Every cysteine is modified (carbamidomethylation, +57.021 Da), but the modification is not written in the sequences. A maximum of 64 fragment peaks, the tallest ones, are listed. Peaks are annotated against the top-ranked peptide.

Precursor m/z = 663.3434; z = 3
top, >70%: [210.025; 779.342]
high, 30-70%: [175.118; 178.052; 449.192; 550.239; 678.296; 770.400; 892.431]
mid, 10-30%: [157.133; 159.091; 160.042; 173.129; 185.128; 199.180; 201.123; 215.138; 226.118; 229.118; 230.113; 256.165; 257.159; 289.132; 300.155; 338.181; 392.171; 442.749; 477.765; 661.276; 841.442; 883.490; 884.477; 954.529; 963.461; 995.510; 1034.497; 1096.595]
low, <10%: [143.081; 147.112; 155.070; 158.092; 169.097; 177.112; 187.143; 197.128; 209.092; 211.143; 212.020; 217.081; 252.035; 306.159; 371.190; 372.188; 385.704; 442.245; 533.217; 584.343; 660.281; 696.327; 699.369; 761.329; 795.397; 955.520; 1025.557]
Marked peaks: 175.118 = y1 +R; 392.171 = y3 +GC; 449.192 = y4 +G; 550.239 = y5 +T; 678.296 = y6 +Q; 779.342 = y7 +T; 892.431 = y8 +I; 963.461 = y9 +A; 1034.497 = y10 +A; 372.188 = b3 +NKE; 584.343 = b5 +VI; 699.369 = b6 +D; 770.400 = b7 +A; 385.704 = b7(2+); 883.490 = b8 +L; 442.245 = b8(2+); 954.529 = b9 +A; 477.765 = b9(2+); 1025.557 = b10 +A; 1096.595 = b11 +A; 158.092 = y1-NH3; 533.217 = y5-NH3; 660.281 = y6-H2O; 661.276 = y6-NH3; 761.329 = y7-H2O; 226.118 = b2-NH3; 143.081 = int AA; 157.133 = int AL-CO; 185.128 = int AL; 187.143 = int IT-CO; 197.128 = int IT-H2O; 201.123 = int EV-CO; 215.138 = int IT; 229.118 = int EV; 230.113 = int TQ; 256.165 = int ALA; 300.155 = int IDA; 371.190 = int DALA
Possible identities:
- NKEVIDALAAAITQTGGCR (prob. 99%)
PTMs: only the fixed ones
Error: -3.7 ppm
Share of listed intensity explained: 63%
Backbone bonds with an ion: 14 of 18
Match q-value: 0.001
Species: Xenopus laevis
Neutral mass: 1987.008 Da

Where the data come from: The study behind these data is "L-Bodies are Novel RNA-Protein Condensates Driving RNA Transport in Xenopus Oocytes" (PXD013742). The sample material stems from Xenopus laevis. Experimental condition: material: oocyte lysate, cross-linked, size-exclusion void-volume fractions; time: stage II oocyte. The proteins had been digested by trypsin. Spectra were acquired on Q Exactive.